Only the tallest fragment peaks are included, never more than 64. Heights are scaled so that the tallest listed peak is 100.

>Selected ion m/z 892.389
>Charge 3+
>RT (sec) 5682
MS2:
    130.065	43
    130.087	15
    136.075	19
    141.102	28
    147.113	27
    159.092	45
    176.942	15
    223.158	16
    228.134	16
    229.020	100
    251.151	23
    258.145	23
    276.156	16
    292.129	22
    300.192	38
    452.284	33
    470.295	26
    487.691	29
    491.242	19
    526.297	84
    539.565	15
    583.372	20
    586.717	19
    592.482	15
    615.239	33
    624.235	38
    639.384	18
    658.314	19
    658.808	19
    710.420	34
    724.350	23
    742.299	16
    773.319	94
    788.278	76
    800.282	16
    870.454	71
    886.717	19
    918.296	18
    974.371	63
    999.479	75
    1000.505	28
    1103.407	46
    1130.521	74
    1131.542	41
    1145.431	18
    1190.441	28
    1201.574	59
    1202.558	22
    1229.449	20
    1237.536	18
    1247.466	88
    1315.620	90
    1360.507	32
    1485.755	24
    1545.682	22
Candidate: (+57.02)-KPDC(+57.02)DDWESGLNAMEC(+57.02)ALHLEK, probability 0.45 or K(+57.02)PDC(+57.02)DDWESGLNAMEC(+57.02)ALHLEK, probability 0.15 or KPD(+57.02)C(+57.02)DDWESGLNAMEC(+57.02)ALHLEK, probability 0.05 or KPDC(+57.02)D(+57.02)DWESGLNAMEC(+57.02)ALHLEK, probability 0.05
The fragments leave the site open.
Measured neutral mass: 2674.145 Da
Fragment annotation for the first candidate: 130.087: y1-17 | 147.113: y1 | 159.092: imm W | 223.158: int(LH-28) | 228.134: int(LN) | 251.151: int(LH) | 258.145: y2-18 | 276.156: y2 | 487.691: b7(2+) | 491.242: y8-18(2+) | 526.297: y4 | 586.717: b9-18(2+) | 615.239: b10-18(2+) | 624.235: b10(2+) | 639.384: y5 | 658.314: y11(2+) | 710.420: y6 | 773.319: b13(2+) | 788.278: b6 | 870.454: y7 | 886.717: precursor-17(3+) | 974.371: b7 | 999.479: y8 | 1103.407: b8 | 1130.521: y9 | 1190.441: b9 | 1201.574: y10 | 1229.449: b10-18 | 1247.466: b10 | 1315.620: y11

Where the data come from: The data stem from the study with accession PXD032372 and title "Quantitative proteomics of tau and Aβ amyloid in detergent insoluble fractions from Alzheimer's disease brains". Biological source: Homo sapiens. Enzyme: trypsin. Fragmentation: HCD; instrument: Orbitrap Eclipse.